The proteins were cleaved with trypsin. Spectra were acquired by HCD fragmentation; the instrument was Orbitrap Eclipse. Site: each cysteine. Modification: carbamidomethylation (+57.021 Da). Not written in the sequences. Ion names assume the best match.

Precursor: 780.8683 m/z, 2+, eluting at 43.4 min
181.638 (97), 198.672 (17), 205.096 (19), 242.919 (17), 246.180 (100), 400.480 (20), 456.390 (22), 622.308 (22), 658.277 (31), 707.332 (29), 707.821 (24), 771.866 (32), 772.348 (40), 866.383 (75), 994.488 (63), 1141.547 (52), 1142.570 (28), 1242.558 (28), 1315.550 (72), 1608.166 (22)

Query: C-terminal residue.
It is lysine (K).

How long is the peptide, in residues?
Peptide length = 13 residues.

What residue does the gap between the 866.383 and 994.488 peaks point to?
That is a gap of 128.105, so it matches lysine (K) (residue mass 128.095).

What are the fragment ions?
205.096 is b2; 246.180 is y2; 622.308 is y5; 658.277 is b11^2; 707.332 is y12^2; 707.821 is b12^2; 771.866 is precursor-18^2; 772.348 is precursor-17^2; 866.383 is y7; 994.488 is y8; 1141.547 is y9; 1315.550 is b11

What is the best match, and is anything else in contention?
FGNTFKDENFDVK
How sure: almost certain
Could also be: none

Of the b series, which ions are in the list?
b2, b11 and b12.

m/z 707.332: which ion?
The m/z 707.332 peak is y12^2, meaning the last 12 residues (GNTFKDENFDVK), charge 2+.

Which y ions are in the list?
y2, y5, y7, y8, y9 and y12.

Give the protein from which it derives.
Peptidyl-prolyl cis-trans isomerase D (CPR5, P35176), residues 110 to 122.